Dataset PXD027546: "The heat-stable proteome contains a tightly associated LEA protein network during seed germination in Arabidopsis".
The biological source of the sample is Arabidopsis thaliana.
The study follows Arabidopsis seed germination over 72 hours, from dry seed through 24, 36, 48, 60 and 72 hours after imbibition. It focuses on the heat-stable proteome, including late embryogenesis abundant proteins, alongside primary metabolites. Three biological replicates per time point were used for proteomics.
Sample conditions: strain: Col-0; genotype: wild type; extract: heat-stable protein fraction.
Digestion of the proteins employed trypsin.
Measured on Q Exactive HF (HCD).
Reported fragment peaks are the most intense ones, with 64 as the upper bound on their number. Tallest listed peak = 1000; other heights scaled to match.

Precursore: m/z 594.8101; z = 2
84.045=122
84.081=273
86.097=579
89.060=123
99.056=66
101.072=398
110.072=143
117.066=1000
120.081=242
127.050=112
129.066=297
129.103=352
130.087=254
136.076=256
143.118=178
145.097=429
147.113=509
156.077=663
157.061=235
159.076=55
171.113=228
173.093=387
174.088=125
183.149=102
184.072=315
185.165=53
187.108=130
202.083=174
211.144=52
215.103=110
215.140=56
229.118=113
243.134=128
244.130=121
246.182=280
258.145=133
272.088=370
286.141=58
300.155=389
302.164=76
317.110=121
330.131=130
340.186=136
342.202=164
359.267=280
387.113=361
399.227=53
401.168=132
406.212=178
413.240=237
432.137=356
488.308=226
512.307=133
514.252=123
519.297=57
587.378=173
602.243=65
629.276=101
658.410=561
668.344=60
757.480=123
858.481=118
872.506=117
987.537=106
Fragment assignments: y1 +K at 147.11 | y2 +V at 246.18 | y3 +L at 359.27 | y4 +E at 488.31 | y5 +V at 587.38 | y6 +A at 658.41 | y7 +V at 757.48 | y8 +D at 872.51 | y9 +D at 987.54 | b2 +(cam)-SG at 202.08 | b3 +D at 317.11 | b4 +D at 432.14 | b6 +VA at 602.24 | y1-H2O at 129.10 | y1-NH3 at 130.09 | b2-H2O at 184.07 | a1 at 117.07 | a2 at 174.09 | int. DVA at 286.14 | int. AVE at 300.16 | int. DDV at 330.13 | int. VEL at 342.20 | int. VAVE at 399.23 | int. DDVA at 401.17 | int. AVEL at 413.24 | E-H2O immonium at 84.05 | K-NH3 immonium at 84.08 | L/I immonium at 86.10
Best hit: (cam)-SGDDVAVELVK 75%
Observed mass: 1187.606 Da